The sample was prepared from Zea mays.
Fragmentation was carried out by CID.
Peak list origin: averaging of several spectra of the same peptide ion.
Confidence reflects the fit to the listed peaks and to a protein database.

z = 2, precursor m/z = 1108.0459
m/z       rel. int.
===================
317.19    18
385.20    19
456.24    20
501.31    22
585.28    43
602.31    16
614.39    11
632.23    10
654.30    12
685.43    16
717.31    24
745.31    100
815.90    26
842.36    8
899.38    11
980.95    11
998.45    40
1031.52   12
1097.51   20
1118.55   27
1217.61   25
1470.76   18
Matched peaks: 317.19 is y3 +AAR; 501.31 is y5 +AL; 614.39 is y6 +L; 685.43 is y7 +A; 1031.52 is y10 +C[+57.0215]AD; 1118.55 is y11 +S; 1217.61 is y12 +V; 1470.76 is y15 +PGV; 815.90 is y16^2 +C[+57.0215]; 385.20 is b4; 456.24 is b5 +A; 585.28 is b6 +E; 745.31 is b7 +C[+57.0215]; 842.36 is b8 +P; 899.38 is b9 +G; 998.45 is b10 +V; 1097.51 is b11 +V; 717.31 is a7
Match: AALEAEC[+57.0215]PGVVSC[+57.0215]ADALALAAR
How sure: 99%
Modifications: carbamidomethylation on C7 and carbamidomethylation on C13; Share of listed intensity explained: 90%; Bonds covered: 13 of 21; Order not shown by the fragments: A1-E4, C13-D15, A18-L19, A20-R22